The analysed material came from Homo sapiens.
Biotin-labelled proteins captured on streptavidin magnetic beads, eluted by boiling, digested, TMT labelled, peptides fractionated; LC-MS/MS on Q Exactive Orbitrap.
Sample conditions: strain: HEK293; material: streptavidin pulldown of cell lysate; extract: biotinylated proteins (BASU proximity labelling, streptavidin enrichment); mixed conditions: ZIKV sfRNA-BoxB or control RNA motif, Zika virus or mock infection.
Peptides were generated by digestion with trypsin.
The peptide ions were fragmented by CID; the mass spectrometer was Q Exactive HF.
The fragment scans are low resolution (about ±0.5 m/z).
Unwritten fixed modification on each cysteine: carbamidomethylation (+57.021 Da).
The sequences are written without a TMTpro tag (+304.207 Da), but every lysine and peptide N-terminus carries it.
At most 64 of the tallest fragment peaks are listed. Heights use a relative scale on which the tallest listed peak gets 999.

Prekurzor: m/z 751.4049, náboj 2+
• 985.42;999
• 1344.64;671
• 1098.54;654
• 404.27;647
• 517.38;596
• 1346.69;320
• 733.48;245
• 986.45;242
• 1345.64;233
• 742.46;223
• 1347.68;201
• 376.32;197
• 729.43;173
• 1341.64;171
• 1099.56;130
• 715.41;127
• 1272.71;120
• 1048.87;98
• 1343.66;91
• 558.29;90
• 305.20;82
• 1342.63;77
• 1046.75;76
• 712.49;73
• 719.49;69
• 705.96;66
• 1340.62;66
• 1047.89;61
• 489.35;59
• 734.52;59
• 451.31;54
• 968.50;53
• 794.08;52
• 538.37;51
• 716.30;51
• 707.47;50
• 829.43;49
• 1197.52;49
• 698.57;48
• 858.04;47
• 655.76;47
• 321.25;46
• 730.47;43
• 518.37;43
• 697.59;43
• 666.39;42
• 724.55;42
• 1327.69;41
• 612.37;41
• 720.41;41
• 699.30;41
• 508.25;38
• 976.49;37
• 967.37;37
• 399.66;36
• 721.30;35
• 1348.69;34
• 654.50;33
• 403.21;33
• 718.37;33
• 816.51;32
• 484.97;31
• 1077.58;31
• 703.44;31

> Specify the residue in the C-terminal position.
R, that is, arginine.

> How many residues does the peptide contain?
10 residues.

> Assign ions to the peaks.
{"985.42": "y8", "1098.54": "y9 +I", "404.27": "b1 +V", "517.38": "b2 +I", "715.41": "b4 +PT", "816.51": "b5 +T", "976.49": "b6 +C", "1077.58": "b7 +T", "1327.69": "b9 +YS", "508.25": "y4-H2O", "967.37": "y8-H2O", "968.50": "y8-NH3", "697.59": "b4-H2O", "376.32": "a1", "489.35": "a2", "742.46": "precursor-H2O²⁺", "518.37": "b2 13C", "716.30": "b4 13C", "986.45": "y8 13C", "1099.56": "y9 13C"}

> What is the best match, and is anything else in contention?
1. VIPTTCTYSR: 0.99

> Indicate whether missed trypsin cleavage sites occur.
Zero.

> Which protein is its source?
WD repeat-containing protein 70 (WDR70, Q9NW82), residues 333 to 342.

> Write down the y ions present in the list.
y8 and y9.

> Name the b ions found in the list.
b1, b2, b4, b5, b6, b7 and b9.